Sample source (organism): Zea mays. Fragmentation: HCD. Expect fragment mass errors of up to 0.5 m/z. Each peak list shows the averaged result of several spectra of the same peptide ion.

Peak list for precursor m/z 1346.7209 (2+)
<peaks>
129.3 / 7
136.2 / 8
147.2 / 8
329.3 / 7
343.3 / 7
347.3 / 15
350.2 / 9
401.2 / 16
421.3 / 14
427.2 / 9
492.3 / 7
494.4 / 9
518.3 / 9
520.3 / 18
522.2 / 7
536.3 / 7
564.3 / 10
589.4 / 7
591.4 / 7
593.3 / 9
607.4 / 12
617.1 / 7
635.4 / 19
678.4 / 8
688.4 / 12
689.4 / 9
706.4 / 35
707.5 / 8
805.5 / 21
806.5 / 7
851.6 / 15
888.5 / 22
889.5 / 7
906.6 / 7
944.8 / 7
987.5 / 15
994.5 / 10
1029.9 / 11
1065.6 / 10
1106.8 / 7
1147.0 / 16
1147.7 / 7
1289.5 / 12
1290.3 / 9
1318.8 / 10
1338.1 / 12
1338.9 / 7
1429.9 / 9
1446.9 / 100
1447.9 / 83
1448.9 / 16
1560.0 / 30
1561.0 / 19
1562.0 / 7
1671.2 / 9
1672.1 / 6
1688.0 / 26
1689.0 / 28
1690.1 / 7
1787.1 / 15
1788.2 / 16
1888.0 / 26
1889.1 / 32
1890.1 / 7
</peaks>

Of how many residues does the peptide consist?
A total of 25 residues.

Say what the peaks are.
| m/z | ion |
|---|---|
| 1446.9 | y13 |
| 1447.9 | y13 isotope |
| 706.4 | b7 |
| 1560.0 | y14 |
| 1689.0 | y15 isotope |
| 1688.0 | y15 |
| 888.5 | b9-H2O |
| 805.5 | b8 |
| 1561.0 | y14 isotope |
| 635.4 | b6 |
| 401.2 | b4 |
| 1147.0 | y21²⁺ |
| 1788.2 | y16 isotope |
| 347.3 | y3 |
| 851.6 | y7 |
| 1787.1 | y16 |
| 987.5 | b10-H2O |
| 1338.1 | prec-H2O²⁺ |
| 688.4 | b7-H2O |
| 1289.5 | y24²⁺ |
| 607.4 | y5 or a6 |
| 1029.9 | y19²⁺ |
| 994.5 | y18²⁺ |
| 564.3 | b5 |
| 494.4 | y4 |
| 707.5 | b7 isotope |
| 136.2 | immonium Y |
| 678.4 | a7 |
| 147.2 | y1 |
| 806.5 | b8 isotope |
| 329.3 | y3-H2O |
| 129.3 | y1-H2O |
| 589.4 | y5-H2O |
| 1106.8 | y9 |
| 944.8 | y17²⁺ |
| 536.3 | a5 |
| 906.6 | b9 |

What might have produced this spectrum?
DGIDYAAVTVQLPGGERVPFLFTVK [99%]

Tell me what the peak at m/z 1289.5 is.
m/z 1289.5: y24²⁺, the last 24 residues (GIDYAAVTVQLPGGERVPFLFTVK), charge 2+.

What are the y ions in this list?
y1, y3, y4, y7, y9, y13, y14, y15, y16, y17, y18, y19, y21 and y24.